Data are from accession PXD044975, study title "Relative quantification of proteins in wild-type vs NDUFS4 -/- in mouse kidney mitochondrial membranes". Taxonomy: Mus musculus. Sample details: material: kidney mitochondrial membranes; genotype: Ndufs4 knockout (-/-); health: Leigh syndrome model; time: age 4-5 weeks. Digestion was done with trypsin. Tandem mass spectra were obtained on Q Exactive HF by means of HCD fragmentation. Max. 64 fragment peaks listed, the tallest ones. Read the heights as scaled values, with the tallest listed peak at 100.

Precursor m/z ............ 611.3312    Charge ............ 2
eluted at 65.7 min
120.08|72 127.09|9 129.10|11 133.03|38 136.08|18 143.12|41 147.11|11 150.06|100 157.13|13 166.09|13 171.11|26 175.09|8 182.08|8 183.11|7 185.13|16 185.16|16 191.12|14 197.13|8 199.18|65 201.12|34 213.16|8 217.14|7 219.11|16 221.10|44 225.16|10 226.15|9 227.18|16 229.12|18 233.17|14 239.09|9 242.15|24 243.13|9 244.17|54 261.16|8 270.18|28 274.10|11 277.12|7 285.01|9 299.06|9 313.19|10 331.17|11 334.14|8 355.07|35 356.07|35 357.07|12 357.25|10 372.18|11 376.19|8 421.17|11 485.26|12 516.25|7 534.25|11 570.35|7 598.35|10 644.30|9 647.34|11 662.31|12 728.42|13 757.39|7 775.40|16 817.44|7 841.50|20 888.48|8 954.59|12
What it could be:
  LISGEFIGALAM, confident
PTMs: none
Calculated mass: 1220.6475 Da
Mass error: +0.3 ppm
Share of listed intensity explained: 34%
Bonds covered: 6 of 11
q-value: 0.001
Precursor neutral mass: 1220.648 Da
Cleavage: one end was not made by the enzyme
Peaks accounted for: 150.06 y1, 221.10 y2, 227.18 b2, 647.34 b6, 817.44 b8, 888.48 b9, 199.18 a2, 242.15 IGA internal, 274.10 SGE internal, 313.19 GALA internal, 334.14 GEF internal, 421.17 SGEF internal, 120.08 immonium F